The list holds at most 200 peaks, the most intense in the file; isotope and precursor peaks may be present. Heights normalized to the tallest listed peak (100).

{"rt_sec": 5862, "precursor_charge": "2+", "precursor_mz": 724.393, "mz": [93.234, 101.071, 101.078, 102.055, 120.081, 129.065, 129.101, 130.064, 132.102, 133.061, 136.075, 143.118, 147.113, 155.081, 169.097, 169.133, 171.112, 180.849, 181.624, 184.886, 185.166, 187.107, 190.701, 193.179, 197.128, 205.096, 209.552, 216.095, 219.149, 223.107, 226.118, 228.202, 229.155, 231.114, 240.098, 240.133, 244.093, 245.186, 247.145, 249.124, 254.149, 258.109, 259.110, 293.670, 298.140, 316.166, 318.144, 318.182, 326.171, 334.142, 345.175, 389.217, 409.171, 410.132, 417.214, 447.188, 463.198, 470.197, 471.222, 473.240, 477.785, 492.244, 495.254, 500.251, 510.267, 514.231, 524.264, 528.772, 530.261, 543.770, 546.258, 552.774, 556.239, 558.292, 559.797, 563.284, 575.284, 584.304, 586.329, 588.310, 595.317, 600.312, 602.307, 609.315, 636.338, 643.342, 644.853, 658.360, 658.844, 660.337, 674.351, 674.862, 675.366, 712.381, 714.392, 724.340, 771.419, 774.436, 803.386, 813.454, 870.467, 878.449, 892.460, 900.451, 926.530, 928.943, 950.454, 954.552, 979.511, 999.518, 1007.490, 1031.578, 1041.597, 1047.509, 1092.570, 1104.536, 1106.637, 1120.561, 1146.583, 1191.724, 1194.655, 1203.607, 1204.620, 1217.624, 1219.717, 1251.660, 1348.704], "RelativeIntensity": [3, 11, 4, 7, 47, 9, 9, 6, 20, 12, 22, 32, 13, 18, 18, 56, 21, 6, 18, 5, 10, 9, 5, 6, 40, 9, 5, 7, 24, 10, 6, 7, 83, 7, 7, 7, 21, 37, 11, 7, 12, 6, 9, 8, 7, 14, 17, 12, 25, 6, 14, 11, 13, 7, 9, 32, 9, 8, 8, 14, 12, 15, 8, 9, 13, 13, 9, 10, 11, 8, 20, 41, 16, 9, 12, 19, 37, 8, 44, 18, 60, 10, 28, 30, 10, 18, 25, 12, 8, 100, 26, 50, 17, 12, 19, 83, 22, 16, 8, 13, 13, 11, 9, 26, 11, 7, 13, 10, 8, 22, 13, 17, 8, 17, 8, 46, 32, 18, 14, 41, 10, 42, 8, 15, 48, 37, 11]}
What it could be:
#1 VPGYEKPVEFGLL, 99%
Mods: none | Matched intensity: 33% | Bond coverage: 11 of 12 | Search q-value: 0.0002 | Observed mass: 1446.771 Da | Order taken from the database: P7-V8
Fragment assignments:
102.055 → Imm-E
120.081 → Imm-F
132.102 → y1
136.075 → Imm-Y
169.133 → a2
197.128 → b2
245.186 → y2
254.149 → b3
318.144 → internal PGY
318.182 → internal FGL
326.171 → internal PVE
334.142 → internal EFG
389.217 → a4
417.214 → b4
447.188 → internal PGYE
473.240 → internal PVEF
530.261 → internal PVEFG
546.258 → b5
575.284 → internal PGYEK
602.307 → b11++
643.342 → internal PVEFGL
658.844 → b12++
674.351 → b6
674.862 → y12++
675.366 → y12++ isotope
774.436 → y7
870.467 → b8
999.518 → b9
1031.578 → y9
1146.583 → b10
1194.655 → y10
1203.607 → b11
1204.620 → b11 isotope
1251.660 → y11
1348.704 → y12

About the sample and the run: The biological source of the sample is Arabidopsis thaliana. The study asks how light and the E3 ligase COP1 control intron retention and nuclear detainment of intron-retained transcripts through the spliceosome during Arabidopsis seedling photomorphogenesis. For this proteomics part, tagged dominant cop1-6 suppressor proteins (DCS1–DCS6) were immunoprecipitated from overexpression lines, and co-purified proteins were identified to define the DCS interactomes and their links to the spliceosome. Digested with trypsin. Instrument used: Orbitrap Fusion. Fragmentation used: HCD.